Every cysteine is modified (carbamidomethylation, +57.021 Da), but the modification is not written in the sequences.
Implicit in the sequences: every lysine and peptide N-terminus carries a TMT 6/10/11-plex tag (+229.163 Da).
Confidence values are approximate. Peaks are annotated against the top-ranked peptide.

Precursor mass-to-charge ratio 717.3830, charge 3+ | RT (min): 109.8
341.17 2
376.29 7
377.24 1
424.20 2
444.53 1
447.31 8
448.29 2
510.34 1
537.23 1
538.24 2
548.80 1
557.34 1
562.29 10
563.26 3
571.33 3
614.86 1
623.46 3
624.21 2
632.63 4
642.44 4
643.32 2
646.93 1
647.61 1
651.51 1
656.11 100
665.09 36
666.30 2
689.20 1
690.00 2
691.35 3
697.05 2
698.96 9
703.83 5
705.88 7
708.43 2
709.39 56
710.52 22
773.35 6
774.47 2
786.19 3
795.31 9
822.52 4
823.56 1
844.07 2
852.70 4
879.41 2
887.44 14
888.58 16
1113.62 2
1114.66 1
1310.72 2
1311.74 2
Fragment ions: y1 +K = 376.29, y2 +A = 447.31, y3 +D = 562.29, y4 +F = 709.39, y5 +I = 822.52, y9²⁺ = 632.63, b3 +NQV = 571.33, b4 +A = 642.44, b5 +M = 773.35, b6 +N = 887.44, b10²⁺ = 665.09, b12²⁺ +IF = 795.31, b13²⁺ +D = 852.70, y4-H2O = 691.35, y9-H2O²⁺ = 623.46, b10-H2O²⁺ = 656.11, y1 13C = 377.24, y2 13C = 448.29, y3 13C = 563.26, y4 13C = 710.52, b5 13C = 774.47, y5 13C = 823.56
Putative IDs:
1. NQVAMNPENTIFDAK, firm
Mods: only the fixed ones
Formula: C88[13C]8H154N22[15N]2O29S
Theoretical neutral mass: 2149.1243 Da
Mass error: +1.3 ppm
Explained intensity: 79%
Order taken from the database: N1-V3, P7-T10

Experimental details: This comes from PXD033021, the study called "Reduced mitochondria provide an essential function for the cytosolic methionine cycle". Organism(s): Paratrimastix pyriformis. Experimental condition: material: cells; tmt channels: differential centrifugation subcellular fractions (LOPIT). Enzyme used for proteolysis: trypsin. Acquisition: CID on Orbitrap Fusion. Fragment m/z values are accurate only to about 0.5.